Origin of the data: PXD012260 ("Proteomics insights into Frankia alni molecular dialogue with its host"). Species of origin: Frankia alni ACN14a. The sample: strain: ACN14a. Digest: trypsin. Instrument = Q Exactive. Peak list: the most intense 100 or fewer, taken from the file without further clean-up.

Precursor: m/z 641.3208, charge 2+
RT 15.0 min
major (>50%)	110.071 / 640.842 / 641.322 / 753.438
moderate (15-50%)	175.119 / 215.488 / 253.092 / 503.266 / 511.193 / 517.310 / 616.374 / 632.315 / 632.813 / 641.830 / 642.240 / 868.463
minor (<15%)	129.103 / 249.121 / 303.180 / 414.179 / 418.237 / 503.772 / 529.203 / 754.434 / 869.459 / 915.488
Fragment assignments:
175.119: y(1) +R
418.237: y(4) +ATA
517.310: y(5) +V
616.374: y(6) +V
753.438: y(7) +H
868.463: y(8) +D
503.266: y(9)++ +H
414.179: b(3) +EFH
529.203: b(4) +D
511.193: b(4)-H2O
249.121: a(2)
632.315: parent-H2O++
641.322: parent++
253.092: int. HD
110.071: imm H
503.772: y(9)++ isotope
632.813: parent-H2O++ isotope
641.830: parent++ isotope
869.459: y(8) isotope
Top candidate: EFHDHVVATAR - 99%
Elemental formula: C56H84N18O17 | Theoretical neutral mass: 1280.6262 Da | Precursor mass error: +0.7 ppm | Explained intensity: 81% | Backbone bonds with an ion: 7 of 10 | Protein: Acyl-CoA synthetase (FRAAL5098, Q0RFK5) | Residues: 50-60 | Measured neutral mass: 1280.627 Da